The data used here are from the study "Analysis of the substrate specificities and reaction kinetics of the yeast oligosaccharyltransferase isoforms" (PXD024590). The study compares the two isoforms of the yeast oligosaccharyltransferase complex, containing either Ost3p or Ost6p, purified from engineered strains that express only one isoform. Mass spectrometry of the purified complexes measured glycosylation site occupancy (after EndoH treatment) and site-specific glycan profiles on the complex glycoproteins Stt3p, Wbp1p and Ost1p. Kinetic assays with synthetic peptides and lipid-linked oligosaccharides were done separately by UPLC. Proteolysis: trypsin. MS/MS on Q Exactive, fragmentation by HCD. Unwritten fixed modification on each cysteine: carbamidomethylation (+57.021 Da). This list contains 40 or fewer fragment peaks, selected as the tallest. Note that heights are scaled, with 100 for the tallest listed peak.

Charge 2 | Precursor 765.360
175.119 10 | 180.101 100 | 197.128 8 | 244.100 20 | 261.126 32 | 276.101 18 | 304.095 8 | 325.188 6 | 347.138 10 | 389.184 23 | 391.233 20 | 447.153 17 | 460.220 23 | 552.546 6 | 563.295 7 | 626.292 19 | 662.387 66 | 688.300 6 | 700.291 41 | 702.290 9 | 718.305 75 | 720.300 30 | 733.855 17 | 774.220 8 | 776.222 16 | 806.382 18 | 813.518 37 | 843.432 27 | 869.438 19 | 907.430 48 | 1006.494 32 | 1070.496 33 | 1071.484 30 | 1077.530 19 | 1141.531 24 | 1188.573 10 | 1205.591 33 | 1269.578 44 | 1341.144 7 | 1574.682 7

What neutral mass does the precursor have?
It comes to 1528.705 Da, via (m/z − 1.00728) × 2.

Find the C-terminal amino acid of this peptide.
It is arginine (R).

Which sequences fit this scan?
LM[Oxidation]QAYTNEQM[Oxidation]LR
How sure: high, 99%
Competing matches: none

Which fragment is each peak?
175.119  y1
563.295  y4
806.382  y6
907.430  y7
1070.496  y8
1141.531  y9
1269.578  y10
261.126  b2
389.184  b3
460.220  b4
843.432  y7-CH4SO
1006.494  y8-CH4SO
1077.530  y9-CH4SO
1205.591  y10-CH4SO
626.292  y10-H2O 2+
197.128  b2-CH4SO
325.188  b3-CH4SO
347.138  M[Oxidation]QA internal

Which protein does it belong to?
Putative zinc metalloproteinase YIL108W (YIL108W, P40483), residues 137 to 148.

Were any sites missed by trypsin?
None present.

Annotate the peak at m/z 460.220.
The peak at m/z 460.220 is the ion b4, which here means the first 4 residues (LMQA), charge 1+.